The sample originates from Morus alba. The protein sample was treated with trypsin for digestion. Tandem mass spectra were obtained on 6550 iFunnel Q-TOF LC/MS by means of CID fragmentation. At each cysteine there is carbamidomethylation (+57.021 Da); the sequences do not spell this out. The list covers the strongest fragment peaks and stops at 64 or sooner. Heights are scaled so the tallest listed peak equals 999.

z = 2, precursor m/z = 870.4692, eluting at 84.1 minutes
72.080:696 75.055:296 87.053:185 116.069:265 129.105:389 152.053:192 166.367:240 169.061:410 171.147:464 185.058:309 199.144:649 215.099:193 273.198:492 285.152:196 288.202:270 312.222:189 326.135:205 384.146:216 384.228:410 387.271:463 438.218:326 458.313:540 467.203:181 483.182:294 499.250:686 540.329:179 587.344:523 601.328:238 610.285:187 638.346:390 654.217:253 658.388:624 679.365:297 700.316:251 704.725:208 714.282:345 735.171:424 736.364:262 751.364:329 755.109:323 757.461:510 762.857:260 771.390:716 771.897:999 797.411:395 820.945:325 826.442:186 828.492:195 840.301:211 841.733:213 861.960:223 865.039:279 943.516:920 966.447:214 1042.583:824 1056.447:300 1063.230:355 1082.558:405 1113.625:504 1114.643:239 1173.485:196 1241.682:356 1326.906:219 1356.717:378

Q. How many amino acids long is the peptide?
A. 17 residues.

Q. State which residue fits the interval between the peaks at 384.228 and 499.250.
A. The gap is 115.022, which matches aspartate (D), residue mass 115.027.

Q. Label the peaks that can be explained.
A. 72.080 immonium V | 171.147 a2 | 199.144 b2 | 288.202 y2 | 384.228 b4 | 387.271 y3 | 458.313 y4 | 499.250 b5 | 587.344 y5 | 610.285 b6-NH3 | 658.388 y6 | 757.461 y7 | 771.390 y15++ | 771.897 y15++ isotope | 797.411 b8 | 820.945 y16++ | 828.492 y8 | 861.960 precursor-NH3++ | 943.516 y9 | 966.447 b10-NH3 | 1042.583 y10 | 1082.558 b11 | 1113.625 y11 | 1241.682 y12 | 1356.717 y13

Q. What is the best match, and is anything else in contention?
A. VVGQDQAVDAVAEAVLR (very high)

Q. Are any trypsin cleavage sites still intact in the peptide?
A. There are none.